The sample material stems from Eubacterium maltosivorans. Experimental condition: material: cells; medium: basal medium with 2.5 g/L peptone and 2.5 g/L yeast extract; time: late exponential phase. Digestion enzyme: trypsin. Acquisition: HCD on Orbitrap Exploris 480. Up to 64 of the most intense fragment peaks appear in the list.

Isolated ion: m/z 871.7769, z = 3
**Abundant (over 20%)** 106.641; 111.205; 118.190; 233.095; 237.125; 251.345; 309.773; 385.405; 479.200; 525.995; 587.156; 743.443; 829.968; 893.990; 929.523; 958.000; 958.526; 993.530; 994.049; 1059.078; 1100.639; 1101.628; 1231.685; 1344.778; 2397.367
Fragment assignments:
m/z 233.095: b2
m/z 479.200: b4-H2O
m/z 743.443: y7
m/z 829.968: y17²⁺
m/z 893.990: y18²⁺
m/z 929.523: y19²⁺
m/z 993.530: y21²⁺
m/z 1059.078: y22²⁺
m/z 1100.639: y11
m/z 1231.685: y12
m/z 1344.778: y13
Hits:
1) TMTYMAGAQSGAVIMGTAKPAVLTSR [90%]
Precursor error: -1.4 ppm; Cleavages seen: 10 of 25; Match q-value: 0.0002; From protein: Phosphate butyryltransferase (CPZ25_017115, A0A4P9CBH7); Taxon: Eubacterium maltosivorans